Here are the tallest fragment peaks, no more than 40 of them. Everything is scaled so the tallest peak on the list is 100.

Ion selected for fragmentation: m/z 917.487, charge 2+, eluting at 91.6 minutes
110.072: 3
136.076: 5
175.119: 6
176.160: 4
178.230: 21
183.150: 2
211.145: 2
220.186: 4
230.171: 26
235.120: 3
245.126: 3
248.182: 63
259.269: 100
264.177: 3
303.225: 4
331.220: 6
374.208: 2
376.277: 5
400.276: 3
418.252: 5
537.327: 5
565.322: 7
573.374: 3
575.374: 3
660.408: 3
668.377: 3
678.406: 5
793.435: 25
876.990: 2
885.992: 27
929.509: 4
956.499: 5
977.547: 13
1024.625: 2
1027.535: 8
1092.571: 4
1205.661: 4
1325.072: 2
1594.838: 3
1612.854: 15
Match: (tmt)-TSFLDYAM(ox)SVIVSR, 0.99
Mods: a TMT 6/10/11-plex tag on the N-terminus and oxidation on M8 | Formula: C79[13C]4H133N18[15N]O25S | Calculated monoisotopic mass: 1832.9545 Da | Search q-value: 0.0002 | Source protein: DNA gyrase subunit A (gyrA, P05653) | Location: 20-33 | Taxon: Bacillus subtilis | Measured neutral mass: 1832.959 Da | Stretches of unproven order: V10-S13
Marked peaks:
- Y immonium, 136.076
- y1, 175.119
- whole tag, 230.171
- y2-NH3, 245.126
- a1, 303.225
- b1, 331.220
- b2, 418.252
- a3, 537.327
- b3, 565.322
- y5, 573.374
- y6, 660.408
- b4, 678.406
- b5, 793.435
- b6, 956.499
- y9-CH4SO, 977.547
- b7, 1027.535
- y10-CH4SO, 1092.571
- y11-CH4SO, 1205.661

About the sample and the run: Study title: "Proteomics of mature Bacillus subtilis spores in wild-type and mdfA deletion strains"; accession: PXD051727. Organism(s): Bacillus subtilis PY79. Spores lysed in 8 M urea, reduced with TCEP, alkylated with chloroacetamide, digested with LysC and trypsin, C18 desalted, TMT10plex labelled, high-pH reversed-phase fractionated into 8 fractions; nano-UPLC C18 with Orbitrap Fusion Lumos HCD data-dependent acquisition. Experimental condition: strain: PY79; material: mature spores; extract: high pH reversed-phase peptide fraction; fraction: 8. The sample was digested using trypsin.